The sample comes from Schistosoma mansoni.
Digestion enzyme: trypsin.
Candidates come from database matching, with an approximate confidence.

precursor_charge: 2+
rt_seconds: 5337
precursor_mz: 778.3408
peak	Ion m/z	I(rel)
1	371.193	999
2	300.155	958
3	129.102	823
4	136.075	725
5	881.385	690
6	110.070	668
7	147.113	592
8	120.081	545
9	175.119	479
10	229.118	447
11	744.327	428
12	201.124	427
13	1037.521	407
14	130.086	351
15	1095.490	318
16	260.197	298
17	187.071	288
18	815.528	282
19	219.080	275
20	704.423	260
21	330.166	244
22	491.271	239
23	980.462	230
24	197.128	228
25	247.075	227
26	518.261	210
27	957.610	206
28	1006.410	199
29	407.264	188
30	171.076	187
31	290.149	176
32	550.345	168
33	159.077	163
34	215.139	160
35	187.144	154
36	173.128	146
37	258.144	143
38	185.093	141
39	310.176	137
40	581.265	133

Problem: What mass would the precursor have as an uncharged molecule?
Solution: It comes to 1554.667 Da, via (m/z − 1.00728) × 2.

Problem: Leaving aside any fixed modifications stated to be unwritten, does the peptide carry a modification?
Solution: No modification to report.

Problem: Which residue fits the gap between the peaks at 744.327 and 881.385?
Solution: Gap of 137.058 observed, consistent with residue mass 137.059 for histidine (H).

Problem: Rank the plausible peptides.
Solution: DMTLDVHYENYR, strong, 90%

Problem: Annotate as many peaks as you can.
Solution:
mz,ion
110.07,imm(H)
136.08,imm(Y)
175.12,y1
219.08,a2
247.08,b2
330.17,int TLD
581.27,y4
744.33,y5
881.39,y6
980.46,y7
1095.49,y8

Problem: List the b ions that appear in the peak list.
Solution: b2.

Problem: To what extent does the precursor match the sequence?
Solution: Error -6.6 ppm vs. calculated m/z 778.3459.